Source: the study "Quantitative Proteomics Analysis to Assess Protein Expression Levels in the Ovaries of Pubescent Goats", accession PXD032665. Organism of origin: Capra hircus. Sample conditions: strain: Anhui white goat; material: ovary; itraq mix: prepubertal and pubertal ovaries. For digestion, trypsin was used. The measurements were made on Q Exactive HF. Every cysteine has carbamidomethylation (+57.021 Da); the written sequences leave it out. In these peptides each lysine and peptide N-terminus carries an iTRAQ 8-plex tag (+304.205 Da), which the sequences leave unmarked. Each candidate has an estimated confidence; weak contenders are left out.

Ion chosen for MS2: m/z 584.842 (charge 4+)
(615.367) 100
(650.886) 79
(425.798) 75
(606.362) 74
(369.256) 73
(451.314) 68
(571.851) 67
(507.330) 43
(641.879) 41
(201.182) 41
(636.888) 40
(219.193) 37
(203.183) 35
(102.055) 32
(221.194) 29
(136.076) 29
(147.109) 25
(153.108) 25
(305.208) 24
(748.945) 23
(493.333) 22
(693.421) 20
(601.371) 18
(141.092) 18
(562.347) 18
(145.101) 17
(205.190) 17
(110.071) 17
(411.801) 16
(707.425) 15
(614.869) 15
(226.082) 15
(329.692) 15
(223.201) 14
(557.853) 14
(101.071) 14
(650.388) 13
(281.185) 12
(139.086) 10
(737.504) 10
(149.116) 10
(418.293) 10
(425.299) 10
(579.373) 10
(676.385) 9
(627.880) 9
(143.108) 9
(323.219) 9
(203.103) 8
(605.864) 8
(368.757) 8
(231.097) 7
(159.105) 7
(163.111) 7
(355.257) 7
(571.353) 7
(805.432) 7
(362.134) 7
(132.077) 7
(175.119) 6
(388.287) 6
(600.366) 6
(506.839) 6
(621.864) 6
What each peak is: 451.31 y1 +K, 579.37 y2 +Q, 693.42 y3 +N, 737.50 b1 +K, 369.26 b1²⁺, 425.80 b2²⁺ +L, 507.33 b3²⁺ +Y, 571.85 b4²⁺ +E, 615.37 b5²⁺ +S, 650.89 b6²⁺ +A, 707.43 b7²⁺ +L, 562.35 y2-NH3, 676.39 y3-NH3, 805.43 y4-NH3, 606.36 b5-H2O²⁺, 641.88 b6-H2O²⁺, 748.95 b8-H2O²⁺, 203.10 int(TE-CO), 231.10 int(TE), 101.07 immonium Q, 102.06 immonium E, 136.08 immonium Y, 305.21 cleaved tag
Top hit: KLYESALTENQK
Confidence: very high
Molecular formula: C83[13C]21H174N25[15N]3O31
Monoisotopic mass: 2335.3515 Da
Explained intensity: 58%
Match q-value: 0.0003
Source protein: Protein phosphatase 1 regulatory subunit (PPP1R12B, A0A452EFR2)
Residues: 886-897
Precursor neutral mass: 2335.339 Da
Order not fixed by the main ion series: T8-E9